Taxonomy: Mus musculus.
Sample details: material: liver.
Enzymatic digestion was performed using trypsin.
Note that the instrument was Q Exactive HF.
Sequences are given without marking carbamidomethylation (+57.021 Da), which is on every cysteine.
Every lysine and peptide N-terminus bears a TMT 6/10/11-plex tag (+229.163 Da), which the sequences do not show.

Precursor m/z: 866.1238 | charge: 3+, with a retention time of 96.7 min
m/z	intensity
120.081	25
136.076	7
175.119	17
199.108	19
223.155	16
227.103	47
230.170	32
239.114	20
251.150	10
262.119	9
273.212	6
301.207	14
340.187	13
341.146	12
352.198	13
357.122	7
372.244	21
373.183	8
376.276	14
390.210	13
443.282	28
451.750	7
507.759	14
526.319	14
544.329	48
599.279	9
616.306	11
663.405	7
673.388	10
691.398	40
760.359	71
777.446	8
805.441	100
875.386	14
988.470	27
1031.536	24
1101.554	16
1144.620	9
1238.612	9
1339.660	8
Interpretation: AAATFNPELITHILDGSPENTR - firm
Mods: only the fixed ones; Precursor mass error: +0.0 ppm; Matched intensity: 94%; Bond coverage: 17 of 21; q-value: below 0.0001; Observed mass: 2595.350 Da; Residues whose order the peaks leave open: P7-E8, G16-S17, P18-E19, N20-T21
What each peak is: y1 = 175.12, y3 = 390.21, y5 = 616.31, y7 = 760.36, y8 = 875.39, y9 = 988.47, y10 = 1101.55, y11 = 1238.61, y12 = 1339.66, b1 = 301.21, b2 = 372.24, b3 = 443.28, b4 = 544.33, b5 = 691.40, b6 = 805.44, b8 = 1031.54, b9 = 1144.62, y3-17 = 373.18, y5-17 = 599.28, b4-18 = 526.32, b5-18 = 673.39, a1 = 273.21, a5 = 663.41, a6 = 777.45, internal-PE-28 = 199.11, internal-HI-28 = 223.16, internal-PE = 227.10, internal-TH = 239.11, internal-HI = 251.15, internal-FN = 262.12, internal-PEL = 340.19, internal-NPE = 341.15, internal-ITH = 352.20, F immonium = 120.08, intact tag = 230.17